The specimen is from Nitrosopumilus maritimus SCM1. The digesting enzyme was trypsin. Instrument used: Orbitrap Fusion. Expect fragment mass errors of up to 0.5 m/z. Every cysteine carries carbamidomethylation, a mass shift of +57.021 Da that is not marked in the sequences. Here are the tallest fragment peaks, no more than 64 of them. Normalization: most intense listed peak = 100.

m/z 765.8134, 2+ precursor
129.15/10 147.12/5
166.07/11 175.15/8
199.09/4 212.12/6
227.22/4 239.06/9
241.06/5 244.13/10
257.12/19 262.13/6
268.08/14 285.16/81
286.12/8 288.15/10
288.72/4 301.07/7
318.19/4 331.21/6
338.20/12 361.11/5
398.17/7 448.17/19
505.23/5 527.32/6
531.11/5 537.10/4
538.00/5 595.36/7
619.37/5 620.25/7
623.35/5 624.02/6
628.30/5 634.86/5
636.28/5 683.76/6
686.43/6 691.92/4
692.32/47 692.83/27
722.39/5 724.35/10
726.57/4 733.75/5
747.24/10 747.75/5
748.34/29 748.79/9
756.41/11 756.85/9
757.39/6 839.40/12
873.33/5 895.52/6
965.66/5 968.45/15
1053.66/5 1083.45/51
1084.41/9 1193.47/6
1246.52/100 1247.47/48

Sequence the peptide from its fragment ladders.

From precursor m/z 765.8134 and charge 2+, the neutral mass comes to 1529.612 Da.

Reading the y ions from the C-terminus, with water plus a proton (19.018) as the start:
y1 175.15: +156.13 = R
y2 338.20: +163.05 = Y
y4 595.36: +257.16 = a gap consistent with A + W, or C(+57.02) + P, or E + K/Q, or R + T
y5 724.35: +128.99 = E
y6 839.40: +115.05 = D
y7 968.45: +129.05 = E
y8 1083.45: +115.00 = D
y9 1246.52: +163.07 = Y
Spacing between the final y ion and MH+: 284.10 = a gap consistent with F + H, or H + M(+15.99), or K/Q + R

Series: b; read from: N-terminus; start: a proton (1.007):
b2 285.16: +284.15 = a gap consistent with F + H, or H + M(+15.99), or K/Q + R
b3 448.17: +163.01 = Y
b5 692.32: +244.15 = a gap consistent with D + E, or F + P, or L/I + M, or M(+15.99) + P
b 1193.47: +501.15 = a gap of unknown composition
The whole peptide (MH+ - H2O) lies 319.14 above the last b ion, matching a gap consistent with R + Y

Sequence with mass gaps: (284.15 Da)YDEDE(257.16 Da)YR.

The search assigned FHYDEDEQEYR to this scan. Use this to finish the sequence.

Gap 284.15 -> FH (284.127)
Gap 257.16 -> QE (257.101)
Its calculated mass is 1529.606 Da, and the precursor gives 1529.612.

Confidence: 99%
Marked peaks:
1246.52: y(9)
285.16: b(2)
1083.45: y(8)
1247.47: y(9) isotope
692.32: b(5)
448.17: b(3)
257.12: a(2)
968.45: y(7)
839.40: y(6)
338.20: y(2)
724.35: y(5)
756.85: p-H2O^2+
1084.41: y(8) isotope
175.15: y(1)
595.36: y(4)
624.02: y(9)^2+
1193.47: b(9)